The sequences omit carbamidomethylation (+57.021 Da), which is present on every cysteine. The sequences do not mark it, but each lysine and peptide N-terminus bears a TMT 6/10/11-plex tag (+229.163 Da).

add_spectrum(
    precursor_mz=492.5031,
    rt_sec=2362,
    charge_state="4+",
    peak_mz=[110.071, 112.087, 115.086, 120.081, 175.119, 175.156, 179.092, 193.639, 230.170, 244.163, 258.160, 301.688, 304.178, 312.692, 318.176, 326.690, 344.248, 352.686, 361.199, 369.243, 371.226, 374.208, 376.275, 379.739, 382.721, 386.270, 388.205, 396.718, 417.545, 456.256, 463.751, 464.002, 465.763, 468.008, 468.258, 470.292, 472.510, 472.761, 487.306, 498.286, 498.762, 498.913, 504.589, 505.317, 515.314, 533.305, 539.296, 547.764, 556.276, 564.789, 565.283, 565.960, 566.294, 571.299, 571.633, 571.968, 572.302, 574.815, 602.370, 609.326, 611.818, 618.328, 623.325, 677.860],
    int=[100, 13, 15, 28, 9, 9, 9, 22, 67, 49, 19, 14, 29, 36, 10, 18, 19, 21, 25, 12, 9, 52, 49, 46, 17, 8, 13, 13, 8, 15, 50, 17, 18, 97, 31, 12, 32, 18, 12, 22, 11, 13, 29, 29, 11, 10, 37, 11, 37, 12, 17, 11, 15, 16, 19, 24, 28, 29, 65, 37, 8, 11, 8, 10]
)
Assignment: REHS[Phospho]AFGDRPEK (prob. 99%)
Theoretical neutral mass: 1965.9828 Da | Precursor error: +0.3 ppm | Intensity explained: 57% | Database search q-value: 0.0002 | Protein: Protein transport protein Sec16A (SEC16A, O15027) | Protein positions: 1302-1313 | Organism: Homo sapiens | Neutral mass: 1965.983 Da | Order taken from the database: G7-D8
Fragment matches: 110.071 (imm H), 112.087 (imm R-NH3), 120.081 (imm F), 193.639 (b1^2+), 230.170 (whole tag), 258.160 (b2^2+), 301.688 (y3^2+), 318.176 (b3-NH3^2+), 326.690 (b3^2+), 361.199 (b4-H3PO4^2+), 371.226 (y4-NH3^2+), 376.275 (y1), 379.739 (y4^2+), 386.270 (b1), 396.718 (b5-H3PO4^2+), 465.763 (y6^2+), 468.008 (prec-H3PO4^4+), 468.258 (prec-H3PO4^4+ 13C), 487.306 (y2-H2O), 498.286 (b2-NH3), 498.762 (b7-H3PO4^2+), 505.317 (y2), 515.314 (b2), 539.296 (y7^2+), 556.276 (b8-H3PO4^2+), 574.815 (y8^2+), 602.370 (y3), 609.326 (y9-H3PO4^2+), 677.860 (y10-H3PO4^2+)

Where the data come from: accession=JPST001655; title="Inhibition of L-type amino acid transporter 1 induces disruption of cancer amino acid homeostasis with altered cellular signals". Organism of origin: Homo sapiens. Tryptic phosphopeptides enriched by Fe(III)-IMAC, TMT 10-plex labeled, mixed, high pH C18 fractionated; nano LC-MS/MS on Q Exactive, MS2-based TMT quantitation. Proteolysis was carried out with trypsin. Instrument for these spectra: Q Exactive.